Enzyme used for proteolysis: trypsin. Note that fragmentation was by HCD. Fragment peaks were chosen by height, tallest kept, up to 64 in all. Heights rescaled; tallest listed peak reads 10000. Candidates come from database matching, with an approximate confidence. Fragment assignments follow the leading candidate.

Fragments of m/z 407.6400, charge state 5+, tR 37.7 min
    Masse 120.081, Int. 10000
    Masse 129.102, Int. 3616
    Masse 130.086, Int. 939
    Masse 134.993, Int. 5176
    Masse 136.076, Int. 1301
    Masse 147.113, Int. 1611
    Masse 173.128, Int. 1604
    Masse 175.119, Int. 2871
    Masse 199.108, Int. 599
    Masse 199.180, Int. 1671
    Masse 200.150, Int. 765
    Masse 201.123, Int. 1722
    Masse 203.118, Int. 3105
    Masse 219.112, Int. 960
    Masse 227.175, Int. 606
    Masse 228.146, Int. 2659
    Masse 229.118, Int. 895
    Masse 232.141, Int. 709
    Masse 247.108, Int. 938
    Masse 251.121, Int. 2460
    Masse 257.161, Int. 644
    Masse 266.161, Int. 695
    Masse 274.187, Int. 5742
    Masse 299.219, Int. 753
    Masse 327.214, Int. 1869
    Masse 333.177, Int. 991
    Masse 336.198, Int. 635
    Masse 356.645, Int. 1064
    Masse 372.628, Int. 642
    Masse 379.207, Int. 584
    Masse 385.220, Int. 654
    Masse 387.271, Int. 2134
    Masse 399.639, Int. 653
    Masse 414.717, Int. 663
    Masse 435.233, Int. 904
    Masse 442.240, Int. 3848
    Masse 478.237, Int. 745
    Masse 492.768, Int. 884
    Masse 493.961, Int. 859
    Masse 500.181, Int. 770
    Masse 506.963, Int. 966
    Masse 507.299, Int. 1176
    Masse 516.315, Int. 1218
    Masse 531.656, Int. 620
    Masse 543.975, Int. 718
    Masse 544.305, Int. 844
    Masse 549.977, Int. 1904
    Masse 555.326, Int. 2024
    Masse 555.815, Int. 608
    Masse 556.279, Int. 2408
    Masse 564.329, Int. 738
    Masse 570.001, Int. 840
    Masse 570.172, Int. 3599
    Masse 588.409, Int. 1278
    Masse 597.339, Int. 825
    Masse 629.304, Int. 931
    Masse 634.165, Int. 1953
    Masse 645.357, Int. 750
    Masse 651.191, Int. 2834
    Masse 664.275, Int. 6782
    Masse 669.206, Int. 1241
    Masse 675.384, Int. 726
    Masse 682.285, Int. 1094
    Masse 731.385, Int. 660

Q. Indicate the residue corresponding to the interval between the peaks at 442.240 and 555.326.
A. The interval measures 113.086 and matches leucine or isoleucine (L/I), residue mass 113.084.

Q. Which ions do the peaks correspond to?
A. y1 175.119; a2 200.150; b2 228.146; y2-17 257.161; y2 274.187; a3 299.219; b3 327.214; y3 387.271; b4 442.240; y12^3 493.961; b13^3 506.963; b13^3 iso1 507.299; y4 516.315; y13^3 531.656; b14^3 549.977; b5 555.326; y9^2 555.815; y14^3 570.001; y5 645.357; y11-17^2 675.384

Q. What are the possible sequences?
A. RAVDLIQKHKSIEEIVR, good, 90%

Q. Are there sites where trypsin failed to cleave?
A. Missed after R1, K8 and K10; count 3.

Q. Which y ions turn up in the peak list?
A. y1, y2, y3, y4, y5, y9, y12, y13 and y14.

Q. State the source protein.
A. Flap endonuclease 1 (FEN1, P39748), residues 245 to 261.

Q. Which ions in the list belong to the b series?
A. b2, b3, b4, b5, b13 and b14.